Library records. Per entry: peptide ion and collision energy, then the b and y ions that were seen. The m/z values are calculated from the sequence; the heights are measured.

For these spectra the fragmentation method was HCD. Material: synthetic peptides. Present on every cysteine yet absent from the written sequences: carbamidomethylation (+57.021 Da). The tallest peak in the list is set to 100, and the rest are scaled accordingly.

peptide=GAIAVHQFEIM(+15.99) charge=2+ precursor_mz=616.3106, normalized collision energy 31
129.066 2 b(2)
166.053 100 y(1)
242.150 10 b(3)
279.137 36 y(2)
313.187 11 b(4)
412.255 3 b(5)
549.314 12 b(6)
677.373 12 b(7)
683.307 2 y(5)
820.366 5 y(6)
824.441 15 b(8)
953.484 43 b(9)
990.471 8 y(8)
1066.568 16 b(10)

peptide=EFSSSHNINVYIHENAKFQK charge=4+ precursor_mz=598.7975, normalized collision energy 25
147.113 4 y(1)
277.118 5 b(2)
422.240 3 y(3)
426.559 6 y(10)^3
432.732 1 y(7)^2
459.582 4 y(11)^3
497.597 4 y(12)^3
501.262 19 y(8)^2
535.291 2 y(13)^3
557.804 23 y(9)^2
558.259 1 b(10)^2
618.992 8 y(15)^3
639.336 66 y(10)^2
648.003 22 y(16)^3
677.013 32 y(17)^3
688.870 31 y(11)^2
706.024 100 y(18)^3
735.415 2 y(6)
745.891 38 y(12)^2
749.359 2 b(19)^3
755.047 4 y(19)^3
802.433 3 y(13)^2
859.455 5 y(14)^2
864.457 5 y(7)
1001.516 3 y(8)

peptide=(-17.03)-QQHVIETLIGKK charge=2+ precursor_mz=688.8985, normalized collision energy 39
147.113 13 y(1)
240.098 3 b(2)
275.208 9 y(2)
332.229 25 y(3)
377.157 100 b(3)
445.313 12 y(4)
476.225 47 b(4)
558.397 3 y(5)
569.353 2 y(10)^2
589.309 15 b(5)
659.445 5 y(6)
718.352 9 b(6)
788.488 6 y(7)
819.400 6 b(7)
901.572 12 y(8)
1000.640 5 y(9)

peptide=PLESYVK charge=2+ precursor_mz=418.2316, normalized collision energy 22
147.113 36 y(1)
211.144 31 b(2)
246.181 11 y(2)
340.187 12 b(3)
427.219 4 b(4)
496.277 15 y(4)
590.282 13 b(5)
625.319 100 y(5)
689.350 9 b(6)
738.403 74 y(6)

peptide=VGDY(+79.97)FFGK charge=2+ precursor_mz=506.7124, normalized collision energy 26
147.113 3 y(1)
157.097 12 b(2)
204.134 10 y(2)
272.124 3 b(3)
351.203 6 y(3)
428.667 2 y(6)^2
457.178 16 y(7)^2
498.271 5 y(4)
515.154 3 b(4)
662.222 2 b(5)
741.301 10 y(5)
809.291 1 b(6)
856.328 25 y(6)
913.349 100 y(7)

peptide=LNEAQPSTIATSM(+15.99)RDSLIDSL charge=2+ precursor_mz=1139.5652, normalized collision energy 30
228.134 62 b(2)
357.177 88 b(3)
428.214 88 b(4)
556.273 100 b(5)
627.306 2 y(11)^2
653.325 7 b(6)
740.357 6 b(7)
861.933 14 y(16)^2
925.962 4 y(17)^2
1025.526 4 b(10)
1253.604 12 y(11)
1538.773 5 y(14)
1625.805 4 y(15)
1722.858 54 y(16)

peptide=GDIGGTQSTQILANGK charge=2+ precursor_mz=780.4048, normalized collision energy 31
147.113 17 y(1)
204.134 100 y(2)
286.140 23 b(3)
318.177 53 y(3)
343.161 33 b(4)
389.214 92 y(4)
400.183 18 b(5)
501.230 23 b(6)
502.298 95 y(5)
615.382 29 y(6)
694.381 5 y(14)^2
743.441 27 y(7)
844.489 40 y(8)
931.521 96 y(9)
1058.511 21 b(11)
1217.648 25 y(12)
1274.670 46 y(13)

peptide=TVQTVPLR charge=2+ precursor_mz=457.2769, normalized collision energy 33
175.119 15 y(1)
201.123 23 b(2)
288.203 3 y(2)
329.182 6 b(3)
385.256 64 y(3)
484.324 21 y(4)
585.372 57 y(5)
713.430 100 y(6)
812.499 2 y(7)

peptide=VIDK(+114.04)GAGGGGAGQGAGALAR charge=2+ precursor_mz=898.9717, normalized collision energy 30
175.119 12 y(1)
213.160 7 b(2)
246.156 15 y(2)
328.187 5 b(3)
359.240 11 y(3)
430.277 6 y(4)
487.299 20 y(5)
499.257 7 b(11)^2
558.336 6 y(6)
570.325 14 b(4)
615.357 28 y(7)
627.346 8 b(5)
698.383 18 b(6)
735.382 30 y(17)^2
743.416 5 y(8)
755.405 9 b(7)
792.896 46 y(18)^2
800.437 35 y(9)
812.426 5 b(8)
849.438 6 y(19)^2
869.448 4 b(9)
871.474 16 y(10)
928.496 22 y(11)
985.517 28 y(12)
1042.539 45 y(13)
1099.560 100 y(14)
1170.597 42 y(15)
1227.619 95 y(16)
1584.784 5 y(18)

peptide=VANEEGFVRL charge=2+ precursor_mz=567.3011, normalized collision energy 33
132.102 1 y(1)
171.113 43 b(2)
285.156 19 b(3)
288.203 20 y(2)
387.271 20 y(3)
414.198 6 b(4)
482.248 2 y(8)^2
534.340 13 y(4)
591.361 100 y(5)
720.404 73 y(6)
849.446 36 y(7)
963.489 61 y(8)
1034.526 35 y(9)